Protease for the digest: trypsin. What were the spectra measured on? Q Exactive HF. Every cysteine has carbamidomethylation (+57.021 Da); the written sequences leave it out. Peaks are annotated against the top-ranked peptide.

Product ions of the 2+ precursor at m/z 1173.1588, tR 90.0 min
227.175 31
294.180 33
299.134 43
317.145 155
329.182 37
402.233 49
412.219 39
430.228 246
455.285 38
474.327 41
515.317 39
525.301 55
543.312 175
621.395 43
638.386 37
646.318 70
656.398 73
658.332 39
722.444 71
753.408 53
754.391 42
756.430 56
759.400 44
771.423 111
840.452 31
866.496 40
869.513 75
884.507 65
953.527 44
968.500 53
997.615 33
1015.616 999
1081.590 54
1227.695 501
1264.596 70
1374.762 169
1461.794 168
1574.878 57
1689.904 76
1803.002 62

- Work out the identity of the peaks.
  474.327 y4
621.395 y5
722.444 y6
1015.616 y9
1227.695 y11
1374.762 y12
1461.794 y13
1574.878 y14
1689.904 y15
1803.002 y16
317.145 b3
430.228 b4
543.312 b5
656.398 b6
771.423 b7
884.507 b8
299.134 b3-H2O
412.219 b4-H2O
525.301 b5-H2O
638.386 b6-H2O
753.408 b7-H2O
754.391 b7-NH3
866.496 b8-H2O
953.527 b9-H2O
402.233 a4
515.317 a5
227.175 II internal
294.180 PPV internal
329.182 SQI internal
455.285 IILD internal

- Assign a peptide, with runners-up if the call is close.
  TSQIILDLSFPDPPVTFTLIK [99%]